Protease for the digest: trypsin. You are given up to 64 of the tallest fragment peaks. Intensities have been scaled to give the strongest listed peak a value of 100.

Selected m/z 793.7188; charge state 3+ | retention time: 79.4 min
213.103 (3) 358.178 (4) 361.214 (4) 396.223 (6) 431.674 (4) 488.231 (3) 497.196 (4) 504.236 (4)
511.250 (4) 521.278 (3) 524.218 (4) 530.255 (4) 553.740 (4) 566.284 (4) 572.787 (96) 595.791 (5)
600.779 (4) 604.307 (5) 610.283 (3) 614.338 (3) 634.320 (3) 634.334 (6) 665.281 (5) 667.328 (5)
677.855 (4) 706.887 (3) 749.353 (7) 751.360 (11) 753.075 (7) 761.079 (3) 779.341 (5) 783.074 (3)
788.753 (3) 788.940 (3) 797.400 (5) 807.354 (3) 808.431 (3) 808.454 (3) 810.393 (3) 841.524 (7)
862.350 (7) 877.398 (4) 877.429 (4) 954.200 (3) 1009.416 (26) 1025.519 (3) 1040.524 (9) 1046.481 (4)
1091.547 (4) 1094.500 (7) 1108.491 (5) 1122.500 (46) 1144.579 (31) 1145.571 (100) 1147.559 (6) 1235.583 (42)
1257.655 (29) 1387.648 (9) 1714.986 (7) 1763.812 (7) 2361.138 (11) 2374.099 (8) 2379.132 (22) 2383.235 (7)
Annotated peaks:
mz,ion
361.214,y3
634.334,y5
749.353,y6
877.429,y7
1144.579,y10
572.787,y10(2+)
1257.655,y11
862.350,b7
431.674,b7(2+)
1009.416,b8
1122.500,b9
1235.583,b10
1094.500,b19-NH3(2+)
2379.132,p
396.223,PGLQ internal
511.250,PGLQD internal
Potential peptides:
* KNEMMNNFLLPGLQDLC(cam)VSR | 0.90
Modified residues: carbamidomethylation on C17
Chemical formula: C101H167N29O31S3
Monoisotopic mass: 2378.1545 Da
Share of listed intensity explained: 51%
Bonds covered: 8 of 19
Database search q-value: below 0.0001